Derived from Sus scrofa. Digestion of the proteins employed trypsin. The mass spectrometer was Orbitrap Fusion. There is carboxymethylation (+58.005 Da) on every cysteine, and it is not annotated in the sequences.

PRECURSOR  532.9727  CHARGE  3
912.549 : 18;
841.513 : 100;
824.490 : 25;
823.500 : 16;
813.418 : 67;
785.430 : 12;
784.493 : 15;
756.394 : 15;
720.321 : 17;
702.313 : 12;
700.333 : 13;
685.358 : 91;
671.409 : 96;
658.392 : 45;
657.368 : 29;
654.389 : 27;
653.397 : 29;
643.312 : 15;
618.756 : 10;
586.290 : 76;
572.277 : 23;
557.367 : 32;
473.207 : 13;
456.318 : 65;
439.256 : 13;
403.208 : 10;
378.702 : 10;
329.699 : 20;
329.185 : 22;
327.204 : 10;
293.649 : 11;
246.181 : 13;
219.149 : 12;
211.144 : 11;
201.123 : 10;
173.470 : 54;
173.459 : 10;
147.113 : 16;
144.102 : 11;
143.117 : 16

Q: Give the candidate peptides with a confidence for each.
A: {"IPLDM(+15.99)VAGLNTPLVK": "98%"}

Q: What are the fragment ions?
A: {"y8": 841.513, "y6": 671.409, "b6": 685.358, "b5": 586.290, "b8": 813.418, "y4": 456.318, "y5": 557.367, "y6-H2O": 653.397, "a6": 657.368, "y8-NH3": 824.490, "internal PLDM(+15.99)V": 572.277, "y9": 912.549, "y8-H2O": 823.500, "y1": 147.113, "y7": 784.493, "internal PLDM(+15.99)VA": 643.312, "b7": 756.394, "y2": 246.181, "internal PLDM(+15.99)": 473.207, "b4": 439.256, "b2": 211.144, "y6-H2O²⁺": 327.204}

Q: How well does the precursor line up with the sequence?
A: Theoretical m/z = 532.9725, thus error = +0.4 ppm.